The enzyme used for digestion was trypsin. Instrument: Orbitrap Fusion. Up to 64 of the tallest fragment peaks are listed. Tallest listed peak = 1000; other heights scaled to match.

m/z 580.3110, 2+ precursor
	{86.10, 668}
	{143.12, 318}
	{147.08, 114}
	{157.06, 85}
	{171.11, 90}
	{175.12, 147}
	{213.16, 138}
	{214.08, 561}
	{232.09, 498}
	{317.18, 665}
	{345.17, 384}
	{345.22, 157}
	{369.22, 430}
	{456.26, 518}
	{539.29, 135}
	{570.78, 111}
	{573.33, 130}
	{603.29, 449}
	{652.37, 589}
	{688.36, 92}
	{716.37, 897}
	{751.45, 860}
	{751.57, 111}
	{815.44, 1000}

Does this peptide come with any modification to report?
Yes. The peptide carries the following: oxidation on M7.

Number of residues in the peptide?
Its length is 11 residues.

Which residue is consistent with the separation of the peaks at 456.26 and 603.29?
The interval measures 147.03 and matches methionine (M) with oxidation, residue mass 147.04.

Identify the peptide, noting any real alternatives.
SSGIVLM[Oxidation]SPPR
Estimated probability: 99%

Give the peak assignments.
imm(L/I) (86.10); GI-CO internal (143.12); a2 (147.08); b2-H2O (157.06); GI internal (171.11); y1 (175.12); IV internal (213.16); b3-H2O (214.08); b3 (232.09); a4 (317.18); b4 (345.17); y3 (369.22); y4 (456.26); y5-CH4SO (539.29); y5 (603.29); y6-CH4SO (652.37); y6 (716.37); y7-CH4SO (751.45); y7 (815.44)